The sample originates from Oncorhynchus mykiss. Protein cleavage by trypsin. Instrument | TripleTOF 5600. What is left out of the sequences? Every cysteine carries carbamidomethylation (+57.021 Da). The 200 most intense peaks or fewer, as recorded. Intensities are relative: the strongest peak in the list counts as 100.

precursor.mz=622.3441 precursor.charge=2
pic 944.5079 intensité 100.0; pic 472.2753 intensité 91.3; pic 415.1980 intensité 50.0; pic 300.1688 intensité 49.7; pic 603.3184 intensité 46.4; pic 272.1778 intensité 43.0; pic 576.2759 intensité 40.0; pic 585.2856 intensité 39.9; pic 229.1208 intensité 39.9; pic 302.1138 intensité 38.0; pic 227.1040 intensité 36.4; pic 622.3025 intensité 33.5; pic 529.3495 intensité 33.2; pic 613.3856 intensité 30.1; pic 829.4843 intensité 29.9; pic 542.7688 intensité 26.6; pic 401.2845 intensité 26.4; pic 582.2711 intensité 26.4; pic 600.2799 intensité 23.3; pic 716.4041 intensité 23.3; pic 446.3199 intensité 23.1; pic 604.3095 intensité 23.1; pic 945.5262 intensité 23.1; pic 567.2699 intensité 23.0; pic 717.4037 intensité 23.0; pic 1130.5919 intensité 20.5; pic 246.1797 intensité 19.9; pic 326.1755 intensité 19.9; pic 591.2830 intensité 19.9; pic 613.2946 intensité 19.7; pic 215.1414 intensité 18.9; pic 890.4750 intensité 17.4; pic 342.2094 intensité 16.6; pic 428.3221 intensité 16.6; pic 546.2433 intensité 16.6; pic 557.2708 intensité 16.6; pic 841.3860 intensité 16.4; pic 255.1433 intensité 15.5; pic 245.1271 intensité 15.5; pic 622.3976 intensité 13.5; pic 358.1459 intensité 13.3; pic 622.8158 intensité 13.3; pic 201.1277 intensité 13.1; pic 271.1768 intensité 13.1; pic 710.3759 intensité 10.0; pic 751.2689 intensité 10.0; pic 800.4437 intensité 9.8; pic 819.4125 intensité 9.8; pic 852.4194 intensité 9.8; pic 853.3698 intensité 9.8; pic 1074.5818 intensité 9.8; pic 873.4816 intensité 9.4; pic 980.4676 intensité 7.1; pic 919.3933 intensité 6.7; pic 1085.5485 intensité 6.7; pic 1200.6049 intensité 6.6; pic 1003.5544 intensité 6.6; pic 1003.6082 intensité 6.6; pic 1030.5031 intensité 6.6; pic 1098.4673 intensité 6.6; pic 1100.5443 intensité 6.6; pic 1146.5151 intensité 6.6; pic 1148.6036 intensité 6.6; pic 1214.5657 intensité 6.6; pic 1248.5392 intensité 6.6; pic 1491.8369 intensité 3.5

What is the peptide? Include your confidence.
LWDLLMPEVK (99%)

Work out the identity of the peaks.
246.1797 → y2
272.1778 → a2
300.1688 → b2
415.1980 → b3
472.2753 → y4
603.3184 → y5
716.4041 → y6
829.4843 → y7
944.5079 → y8
1130.5919 → y9

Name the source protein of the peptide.
ELMO/CED-12 domain containing 2 (LOC110498446, A0A8C7VCA3), residues 167 to 176 (other genes whose proteins hold it: 3).